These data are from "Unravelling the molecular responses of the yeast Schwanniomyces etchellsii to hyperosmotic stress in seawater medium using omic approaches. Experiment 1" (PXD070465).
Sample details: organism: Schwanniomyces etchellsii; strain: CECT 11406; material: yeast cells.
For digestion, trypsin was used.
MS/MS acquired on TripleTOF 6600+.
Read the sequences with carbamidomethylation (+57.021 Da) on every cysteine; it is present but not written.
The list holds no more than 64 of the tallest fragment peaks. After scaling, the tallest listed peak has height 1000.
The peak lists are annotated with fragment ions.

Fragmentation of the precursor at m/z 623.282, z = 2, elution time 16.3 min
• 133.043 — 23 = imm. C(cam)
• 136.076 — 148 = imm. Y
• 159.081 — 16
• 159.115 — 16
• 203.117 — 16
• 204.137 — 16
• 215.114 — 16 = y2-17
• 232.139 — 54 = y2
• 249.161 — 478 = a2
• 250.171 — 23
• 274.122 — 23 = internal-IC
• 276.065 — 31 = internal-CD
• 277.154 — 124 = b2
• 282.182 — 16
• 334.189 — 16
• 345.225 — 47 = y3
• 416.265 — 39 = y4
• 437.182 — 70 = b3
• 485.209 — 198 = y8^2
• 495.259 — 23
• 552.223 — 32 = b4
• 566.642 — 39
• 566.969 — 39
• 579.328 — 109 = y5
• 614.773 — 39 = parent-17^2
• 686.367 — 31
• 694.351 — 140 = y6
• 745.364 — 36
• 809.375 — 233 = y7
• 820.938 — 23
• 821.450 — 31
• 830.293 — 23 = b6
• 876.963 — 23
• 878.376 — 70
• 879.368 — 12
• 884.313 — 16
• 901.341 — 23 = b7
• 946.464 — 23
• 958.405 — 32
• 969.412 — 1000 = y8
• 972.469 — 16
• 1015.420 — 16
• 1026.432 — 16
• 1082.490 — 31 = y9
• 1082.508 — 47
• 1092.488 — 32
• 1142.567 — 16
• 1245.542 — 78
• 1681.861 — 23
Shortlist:
- YICDDYAIGR (0.99)
Molecular formula: C54H80N14O18S; Monoisotopic mass: 1244.5496 Da